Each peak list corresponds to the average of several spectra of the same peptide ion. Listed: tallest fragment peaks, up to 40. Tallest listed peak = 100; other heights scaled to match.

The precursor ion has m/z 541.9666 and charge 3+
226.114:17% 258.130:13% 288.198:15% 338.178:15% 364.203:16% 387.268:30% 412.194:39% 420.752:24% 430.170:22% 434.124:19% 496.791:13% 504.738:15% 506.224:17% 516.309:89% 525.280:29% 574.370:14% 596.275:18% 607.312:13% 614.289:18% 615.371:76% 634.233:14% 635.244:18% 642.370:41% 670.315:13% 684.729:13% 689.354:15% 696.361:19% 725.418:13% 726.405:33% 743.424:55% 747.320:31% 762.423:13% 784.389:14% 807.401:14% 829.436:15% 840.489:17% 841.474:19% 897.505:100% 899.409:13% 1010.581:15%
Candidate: TTPQWLGPQVEVIR
Assignment confidence: 99%
Chemical formula: C74H118N20O21 | Bond coverage: 8 of 13 | Order not shown by the fragments: T1-W5, I13-R14
Explained peaks:
m/z 897.51: y8
m/z 516.31: y4
m/z 615.37: y5
m/z 743.42: y6
m/z 412.19: internal PQW
m/z 726.41: y6-NH3
m/z 387.27: y3
m/z 525.28: internal PQWL
m/z 420.75: y7++
m/z 614.29: b5
m/z 596.28: b5-H2O
m/z 840.49: y7
m/z 226.11: internal PQ
m/z 1010.58: y9
m/z 288.20: y2
m/z 784.39: b7
m/z 496.79: y9-H2O++
m/z 725.42: y6-H2O

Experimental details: The sample derives from Zea mays. Precursor fragmentation: CID.